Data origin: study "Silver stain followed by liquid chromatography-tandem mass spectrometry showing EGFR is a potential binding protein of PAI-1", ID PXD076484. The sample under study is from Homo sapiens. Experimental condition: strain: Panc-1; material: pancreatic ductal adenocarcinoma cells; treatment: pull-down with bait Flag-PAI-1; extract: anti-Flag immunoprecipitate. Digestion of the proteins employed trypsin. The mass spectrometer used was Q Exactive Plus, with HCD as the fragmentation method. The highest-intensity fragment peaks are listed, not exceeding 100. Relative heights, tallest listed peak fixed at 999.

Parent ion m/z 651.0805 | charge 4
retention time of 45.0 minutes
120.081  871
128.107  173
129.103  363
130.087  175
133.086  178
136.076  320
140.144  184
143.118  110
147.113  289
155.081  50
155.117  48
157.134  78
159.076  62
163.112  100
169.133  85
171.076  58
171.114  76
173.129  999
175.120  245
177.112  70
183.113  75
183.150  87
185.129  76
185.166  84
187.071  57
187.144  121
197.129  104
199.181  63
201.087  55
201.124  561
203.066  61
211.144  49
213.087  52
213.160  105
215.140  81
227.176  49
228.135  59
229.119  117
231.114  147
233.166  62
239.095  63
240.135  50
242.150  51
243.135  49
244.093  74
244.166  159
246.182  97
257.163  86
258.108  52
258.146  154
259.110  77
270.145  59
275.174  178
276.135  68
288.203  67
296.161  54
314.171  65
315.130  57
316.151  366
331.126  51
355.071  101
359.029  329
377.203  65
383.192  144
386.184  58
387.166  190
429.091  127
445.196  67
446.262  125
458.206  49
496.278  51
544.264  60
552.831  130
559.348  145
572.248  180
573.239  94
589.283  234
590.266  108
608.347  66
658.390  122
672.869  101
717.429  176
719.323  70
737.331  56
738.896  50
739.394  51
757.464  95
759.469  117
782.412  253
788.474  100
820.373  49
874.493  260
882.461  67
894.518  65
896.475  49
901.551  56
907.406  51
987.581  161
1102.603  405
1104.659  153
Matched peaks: 120.08: imm. F; 316.15: internal LSD; 129.10: y1-18; 147.11: y1; 782.41: y14(2+); 387.17: b3-17; 572.25: b5-18; 275.17: y2; 130.09: y1-17; 258.15: y2-17; 1104.66: y10; 552.83: y10(2+); 658.39: y6; 590.27: b5; 672.87: y12-17(2+); 757.46: y7; 573.24: b5-17; 257.16: y2-18; 259.11: b2-17; 719.32: b6-18; 276.14: b2; 882.46: y16(2+); 608.35: y11-18(2+); 894.52: y8; 386.18: b3-18; 315.13: internal QAD; 737.33: b6; 331.13: internal SDQ; 739.39: y13(2+) isotope; 907.41: b8-18; 738.90: y13(2+); 458.21: b4-17; 820.37: b7-18
Best hit: QFQADFTSLSDQEPLHVAQALQK
Confidence in the match: 0.99
Not ruled out: -
Calculated monoisotopic mass: 2600.2871 Da
Intensity explained: 36%
Cleavages seen: 12 of 22
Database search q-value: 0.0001
Protein match: Plasminogen activator inhibitor 1 (SERPINE1, P05121)
Location: 324-346
Species: Homo sapiens